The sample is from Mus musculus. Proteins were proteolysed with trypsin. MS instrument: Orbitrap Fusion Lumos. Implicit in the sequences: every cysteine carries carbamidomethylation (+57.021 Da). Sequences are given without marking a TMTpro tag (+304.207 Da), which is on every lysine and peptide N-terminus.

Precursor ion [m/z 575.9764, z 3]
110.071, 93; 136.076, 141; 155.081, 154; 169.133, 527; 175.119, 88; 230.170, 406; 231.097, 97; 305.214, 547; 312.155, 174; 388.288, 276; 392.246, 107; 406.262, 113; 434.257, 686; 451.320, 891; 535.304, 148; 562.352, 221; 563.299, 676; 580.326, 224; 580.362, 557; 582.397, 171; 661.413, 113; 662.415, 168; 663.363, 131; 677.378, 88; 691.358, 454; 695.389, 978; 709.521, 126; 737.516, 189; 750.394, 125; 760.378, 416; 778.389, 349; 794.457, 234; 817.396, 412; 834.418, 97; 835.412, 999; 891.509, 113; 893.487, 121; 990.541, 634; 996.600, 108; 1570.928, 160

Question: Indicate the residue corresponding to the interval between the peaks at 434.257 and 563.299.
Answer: Difference 129.042, in line with glutamate (E) (residue mass 129.043).

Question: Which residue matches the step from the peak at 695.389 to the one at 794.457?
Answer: A residue mass of 99.068, that of valine (V), matches the observed gap of 99.068.

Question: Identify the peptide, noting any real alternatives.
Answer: EEQSGPVDEK 99%

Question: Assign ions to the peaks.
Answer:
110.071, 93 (?); 136.076, 141 (?); 155.081, 154 (internal GP); 169.133, 527 (?); 175.119, 88 (?); 230.170, 406 (?); 231.097, 97 (?); 305.214, 547 (intact tag); 312.155, 174 (internal PVD); 388.288, 276 (?); 392.246, 107 (?); 406.262, 113 (a1); 434.257, 686 (b1); 451.320, 891 (y1); 535.304, 148 (a2); 562.352, 221 (y2-H2O); 563.299, 676 (b2); 580.326, 224 (?); 580.362, 557 (y2); 582.397, 171 (?); 661.413, 113 (?); 662.415, 168 (?); 663.363, 131 (a3); 677.378, 88 (y3-H2O); 691.358, 454 (b3); 695.389, 978 (y3); 709.521, 126 (?); 737.516, 189 (?); 750.394, 125 (a4); 760.378, 416 (b4-H2O); 778.389, 349 (b4); 794.457, 234 (y4); 817.396, 412 (b5-H2O); 834.418, 97 (?); 835.412, 999 (b5); 891.509, 113 (y5); 893.487, 121 (?); 990.541, 634 (?); 996.600, 108 (?); 1570.928, 160 (?)

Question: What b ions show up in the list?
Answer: b1, b2, b3, b4 and b5.